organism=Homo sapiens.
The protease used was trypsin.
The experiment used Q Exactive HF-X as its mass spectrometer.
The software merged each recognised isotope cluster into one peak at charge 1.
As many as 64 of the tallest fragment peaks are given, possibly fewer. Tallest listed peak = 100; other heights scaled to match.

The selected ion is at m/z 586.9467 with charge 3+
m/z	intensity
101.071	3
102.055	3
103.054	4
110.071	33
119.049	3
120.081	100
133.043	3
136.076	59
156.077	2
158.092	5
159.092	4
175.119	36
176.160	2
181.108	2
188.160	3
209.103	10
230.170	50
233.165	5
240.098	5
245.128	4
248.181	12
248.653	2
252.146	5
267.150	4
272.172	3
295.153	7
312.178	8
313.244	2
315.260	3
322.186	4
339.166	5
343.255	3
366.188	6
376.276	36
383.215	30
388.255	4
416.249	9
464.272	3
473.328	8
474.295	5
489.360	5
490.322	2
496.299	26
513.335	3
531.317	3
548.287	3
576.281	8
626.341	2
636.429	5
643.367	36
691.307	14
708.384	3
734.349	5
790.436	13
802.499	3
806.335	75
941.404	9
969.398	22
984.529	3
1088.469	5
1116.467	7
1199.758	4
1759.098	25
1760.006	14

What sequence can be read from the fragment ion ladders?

Converting the precursor at m/z 586.9467 (3+) to neutral mass gives 1757.818 Da.

From the C-terminus, the y series, with water plus one proton (19.018) as its origin:
y1 175.119: +156.101 = R
y2 312.178: +137.059 = H
y3 383.215: +71.037 = A
y4 496.299: +113.084 = L/I
y5 643.367: +147.068 = F
y6 790.436: +147.069 = F
Step from the last y ion to MH+: 968.39 = a gap, not read here

b series, read from the N-terminus, starting from a proton (1.007):
b1 416.249: +415.242 = W with the terminal +229.16
b2 576.281: +160.032 = C(+57.02)
b3 691.307: +115.026 = D
b4 806.335: +115.028 = D
b5 969.398: +163.063 = Y
b6 1116.467: +147.069 = F

Matched to [TMT6plex]-WC[Carbamidomethyl]DDYFFIAHR, 1757.819 Da calc. Note that the steps do not separate L from I.

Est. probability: 0.99
Peaks accounted for: 110.071 (immonium H), 120.081 (immonium F), 133.043 (immonium C(cam)), 136.076 (immonium Y), 158.092 (y1-NH3), 159.092 (immonium W), 175.119 (y1), 181.108 (AH-CO internal), 209.103 (AH internal), 230.170 (whole tag), 248.653 (y4^2), 295.153 (y2-NH3), 312.178 (y2), 322.186 (y5^2), 366.188 (y3-NH3), 383.215 (y3), 388.255 (a1), 416.249 (b1), 496.299 (y4), 548.287 (a2), 576.281 (b2), 626.341 (y5-NH3), 643.367 (y5), 691.307 (b3), 790.436 (y6), 806.335 (b4), 941.404 (a5), 969.398 (b5), 1088.469 (a6), 1116.467 (b6)